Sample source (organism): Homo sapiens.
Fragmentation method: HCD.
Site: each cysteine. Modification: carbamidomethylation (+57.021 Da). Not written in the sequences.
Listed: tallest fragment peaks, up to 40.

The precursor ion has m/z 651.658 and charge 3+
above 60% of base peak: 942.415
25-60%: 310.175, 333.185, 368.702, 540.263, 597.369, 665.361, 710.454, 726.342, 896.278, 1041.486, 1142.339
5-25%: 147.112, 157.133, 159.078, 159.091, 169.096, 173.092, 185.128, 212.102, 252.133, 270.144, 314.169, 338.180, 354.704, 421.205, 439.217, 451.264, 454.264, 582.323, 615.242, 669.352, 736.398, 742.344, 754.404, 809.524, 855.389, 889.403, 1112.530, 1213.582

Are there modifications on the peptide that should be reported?
No, none to report.

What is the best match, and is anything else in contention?
ASPATLAGATAVSEWTEYK
Confidence: 0.99

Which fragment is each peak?
147.112 = y1; 157.133 = int. LA-28; 159.078 = b2; 159.091 = imm W; 169.096 = int. PA; 173.092 = int. AT; 185.128 = int. LA; 252.133 = int. PAT-18; 270.144 = int. PAT; 310.175 = y2; 421.205 = y3-18; 439.217 = y3; 454.264 = int. PATLA; 540.263 = y4; 669.352 = b8; 726.342 = y5; 855.389 = y6; 942.415 = y7; 1041.486 = y8; 1112.530 = y9

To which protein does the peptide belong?
Transcription elongation regulator 1 (TCERG1, O14776), residues 421 to 439.